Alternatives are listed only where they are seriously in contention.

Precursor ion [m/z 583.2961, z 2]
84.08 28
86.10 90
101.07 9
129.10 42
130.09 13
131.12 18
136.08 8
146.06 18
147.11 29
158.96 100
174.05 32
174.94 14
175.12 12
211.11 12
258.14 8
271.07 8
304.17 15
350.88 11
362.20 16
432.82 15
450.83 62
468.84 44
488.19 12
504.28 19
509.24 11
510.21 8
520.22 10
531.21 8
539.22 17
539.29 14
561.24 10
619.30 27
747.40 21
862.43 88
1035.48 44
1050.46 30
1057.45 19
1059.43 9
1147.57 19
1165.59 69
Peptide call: LW(kyn)DKDAASQK [highly likely]
Modified residues: oxidation to kynurenine on W2 | Chemical formula: C50H80N14O18 | Calculated mass: 1164.5775 Da | Error: +0.1 ppm | Matched intensity: 50% | Bond coverage: 6 of 9 | Source protein: Uncharacterized protein (NVIE_005910, A0A060HGU1) | Location: 384-393 | Protein's organism: Nitrososphaera viennensis
Fragment annotation:
84.08 28 = K-NH3 immonium
86.10 90 = L/I immonium
101.07 9 = Q immonium
129.10 42 = y1-H2O
130.09 13 = y1-NH3
131.12 18 = unknown
136.08 8 = unknown
146.06 18 = unknown
147.11 29 = y1
158.96 100 = unknown
174.05 32 = unknown
174.94 14 = unknown
175.12 12 = unknown
211.11 12 = unknown
258.14 8 = y2-NH3
271.07 8 = unknown
304.17 15 = b2
350.88 11 = unknown
362.20 16 = y3
432.82 15 = unknown
450.83 62 = unknown
468.84 44 = unknown
488.19 12 = unknown
504.28 19 = y5
509.24 11 = unknown
510.21 8 = unknown
520.22 10 = unknown
531.21 8 = unknown
539.22 17 = unknown
539.29 14 = unknown
561.24 10 = unknown
619.30 27 = y6
747.40 21 = y7
862.43 88 = y8
1035.48 44 = y9-NH3
1050.46 30 = unknown
1057.45 19 = unknown
1059.43 9 = unknown
1147.57 19 = unknown
1165.59 69 = precursor

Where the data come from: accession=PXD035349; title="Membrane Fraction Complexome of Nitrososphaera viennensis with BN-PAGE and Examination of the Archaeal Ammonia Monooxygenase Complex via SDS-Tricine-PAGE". The sample under study is from Nitrososphaera viennensis EN76. The sample: strain: EN76; material: membrane fraction; medium: freshwater medium with ammonium chloride and pyruvate; setting: continuous bioreactor culture; extract: n-dodecyl-beta-D-maltoside solubilised membrane proteins, gel bands. The protein sample was treated with trypsin for digestion. Source instrument: Q Exactive HF. Charge deconvolution was applied to those fragments whose charge was readable.